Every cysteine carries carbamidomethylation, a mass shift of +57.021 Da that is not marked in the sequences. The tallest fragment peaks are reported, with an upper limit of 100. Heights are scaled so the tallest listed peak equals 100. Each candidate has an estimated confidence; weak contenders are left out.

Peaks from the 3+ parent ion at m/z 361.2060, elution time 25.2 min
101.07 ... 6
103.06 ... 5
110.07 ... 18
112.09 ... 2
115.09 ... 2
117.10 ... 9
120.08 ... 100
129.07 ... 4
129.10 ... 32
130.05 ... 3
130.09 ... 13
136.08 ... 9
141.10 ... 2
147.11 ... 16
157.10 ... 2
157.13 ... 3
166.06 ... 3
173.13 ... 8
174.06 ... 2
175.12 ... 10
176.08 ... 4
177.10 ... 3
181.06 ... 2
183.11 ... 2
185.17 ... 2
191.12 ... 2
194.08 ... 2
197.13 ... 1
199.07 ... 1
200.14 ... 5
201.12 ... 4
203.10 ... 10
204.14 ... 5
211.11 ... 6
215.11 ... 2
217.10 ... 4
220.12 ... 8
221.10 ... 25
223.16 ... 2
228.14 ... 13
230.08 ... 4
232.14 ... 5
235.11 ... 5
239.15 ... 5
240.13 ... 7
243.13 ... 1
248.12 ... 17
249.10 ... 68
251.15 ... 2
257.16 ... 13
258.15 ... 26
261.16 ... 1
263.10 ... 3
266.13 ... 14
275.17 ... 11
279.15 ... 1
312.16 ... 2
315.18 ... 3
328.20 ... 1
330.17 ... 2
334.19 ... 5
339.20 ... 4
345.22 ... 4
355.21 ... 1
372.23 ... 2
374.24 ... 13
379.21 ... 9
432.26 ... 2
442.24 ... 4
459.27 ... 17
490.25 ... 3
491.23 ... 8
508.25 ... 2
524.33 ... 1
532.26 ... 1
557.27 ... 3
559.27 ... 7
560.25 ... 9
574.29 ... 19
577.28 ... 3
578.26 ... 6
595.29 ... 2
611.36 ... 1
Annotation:
- y1, 147.11
- y2, 275.17
- y3, 374.24
- b2, 266.13
- b3, 379.21
- b4, 508.25
- b5, 595.29
- y1-H2O, 129.10
- y1-NH3, 130.09
- y2-H2O, 257.16
- y2-NH3, 258.15
- b2-H2O, 248.12
- b2-NH3, 249.10
- b4-H2O, 490.25
- b4-NH3, 491.23
- b5-H2O, 577.28
- b5-NH3, 578.26
- a1, 101.07
- int(IES-H2O), 312.16
- int(IES), 330.17
- imm H, 110.07
Peptide: QHIESLVQK
ID confidence: confident, 99%
Modified residues: none
Calculated mass: 1080.5928 Da
Precursor error: +3.1 ppm
Bonds covered: 7 of 8
Observed mass: 1080.596 Da

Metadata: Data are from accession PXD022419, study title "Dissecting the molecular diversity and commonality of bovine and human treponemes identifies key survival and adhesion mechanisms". Proteins were proteolysed with trypsin. The experiment used Q Exactive as its mass spectrometer.